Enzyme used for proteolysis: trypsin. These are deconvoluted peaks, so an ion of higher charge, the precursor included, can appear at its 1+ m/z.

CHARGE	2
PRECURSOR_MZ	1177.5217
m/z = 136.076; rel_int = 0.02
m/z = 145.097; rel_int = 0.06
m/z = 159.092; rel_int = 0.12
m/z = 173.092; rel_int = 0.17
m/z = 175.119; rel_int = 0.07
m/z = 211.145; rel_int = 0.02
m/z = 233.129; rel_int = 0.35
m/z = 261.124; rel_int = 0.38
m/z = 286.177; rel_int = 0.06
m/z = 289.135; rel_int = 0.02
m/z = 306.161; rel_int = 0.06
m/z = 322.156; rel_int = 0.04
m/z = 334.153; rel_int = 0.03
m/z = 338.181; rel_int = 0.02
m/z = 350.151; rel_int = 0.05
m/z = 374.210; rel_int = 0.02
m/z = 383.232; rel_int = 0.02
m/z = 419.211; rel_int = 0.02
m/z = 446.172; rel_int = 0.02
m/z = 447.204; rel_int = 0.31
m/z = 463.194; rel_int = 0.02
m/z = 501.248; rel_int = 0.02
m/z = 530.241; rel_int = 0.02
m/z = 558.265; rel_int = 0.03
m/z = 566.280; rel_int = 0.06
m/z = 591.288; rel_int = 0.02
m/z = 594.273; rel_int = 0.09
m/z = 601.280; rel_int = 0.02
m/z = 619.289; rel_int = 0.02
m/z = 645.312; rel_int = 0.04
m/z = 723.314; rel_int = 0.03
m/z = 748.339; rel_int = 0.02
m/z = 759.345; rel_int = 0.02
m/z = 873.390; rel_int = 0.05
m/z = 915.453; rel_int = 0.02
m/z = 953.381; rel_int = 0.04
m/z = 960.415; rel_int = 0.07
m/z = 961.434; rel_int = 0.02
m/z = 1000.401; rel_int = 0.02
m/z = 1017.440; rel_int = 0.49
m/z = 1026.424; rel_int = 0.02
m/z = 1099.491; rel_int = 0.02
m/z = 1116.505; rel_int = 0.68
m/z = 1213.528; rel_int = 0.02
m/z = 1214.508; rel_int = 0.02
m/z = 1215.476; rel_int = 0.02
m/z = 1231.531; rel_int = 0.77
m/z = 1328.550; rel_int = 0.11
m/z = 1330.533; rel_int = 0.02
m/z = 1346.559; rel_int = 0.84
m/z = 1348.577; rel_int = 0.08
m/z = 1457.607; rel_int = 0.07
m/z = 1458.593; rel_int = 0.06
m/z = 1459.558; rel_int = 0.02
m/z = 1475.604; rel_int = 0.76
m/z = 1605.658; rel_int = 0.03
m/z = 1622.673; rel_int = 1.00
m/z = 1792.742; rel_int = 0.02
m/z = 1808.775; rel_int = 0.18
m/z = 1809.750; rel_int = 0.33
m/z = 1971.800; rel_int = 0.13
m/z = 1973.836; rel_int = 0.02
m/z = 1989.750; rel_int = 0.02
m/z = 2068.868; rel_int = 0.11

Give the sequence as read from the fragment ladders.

The neutral mass is 2353.029 Da for the 2+ precursor at m/z 1177.5217.

y series, C-terminal end first, starting from the mass of water plus a proton (19.018):
y1 175.119: +156.101 = R
y2 338.181: +163.062 = Y
y3 501.248: +163.067 = Y
y4 558.265: +57.017 = G
y6 759.345: +201.080 = a mass that would fit N + S
y7 873.390: +114.045 = N
y8 960.415: +87.025 = S
y9 1017.440: +57.025 = G
y10 1116.505: +99.065 = V
y11 1231.531: +115.026 = D
y12 1346.559: +115.028 = a gap consistent with D
y13 1475.604: +129.045 = E
y14 1622.673: +147.069 = F
y16 1971.800: +349.127 = a mass that would fit W + Y
y17 2068.868: +97.068 = P
From the last y ion to the whole peptide (MH+): 285.17 = unidentified residues

Beginning at a proton (1.007), read the b ions from the N-terminus:
b2 173.092: +172.085 = a mass that would fit A + T
b3 286.177: +113.085 = L/I
b4 383.232: +97.055 = P

Sequence with mass gaps: [gap 172.085]LP[gap 349.127]FE[gap 115.028]DVGSN[gap 201.080]GYYR. I and L are not distinguished.

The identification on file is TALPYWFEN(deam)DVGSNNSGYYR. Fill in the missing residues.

172.085 Da is TA, whose residues add up to 172.085.
349.127 Da is YW, whose residues add up to 349.143.
115.028 Da is N(deam), whose residues add up to 115.027.
201.080 Da is NS, whose residues add up to 201.075.
Whole peptide: calculated 2353.029 Da, measured 2353.029.

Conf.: firm, 99%
Labelled peaks:
175.119  y1+
338.181  y2+
501.248  y3+
558.265  y4+
759.345  y6+
873.390  y7+
960.415  y8+
1017.440  y9+
1116.505  y10+
1231.531  y11+
1346.559  y12+
1475.604  y13+
1622.673  y14+
1808.775  y15+
1971.800  y16+
2068.868  y17+
173.092  b2+
286.177  b3+
383.232  b4+
1000.401  y9-NH3+
1099.491  y10-NH3+
1213.528  y11-H2O+
1214.508  y11-NH3+
1328.550  y12-H2O+
1457.607  y13-H2O+
1458.593  y13-NH3+
1605.658  y14-NH3+
1026.424  y17-NH3++
145.097  a2+
211.145  internal-LP
233.129  internal-PY-CO
261.124  internal-PY
306.161  internal-WF-CO
322.156  internal-YW-CO
334.153  internal-WF
350.151  internal-YW
374.210  internal-LPY
447.204  internal-PYW
594.273  internal-PYWF
723.314  internal-PYWFE
136.076  imm(Y)
159.092  imm(W)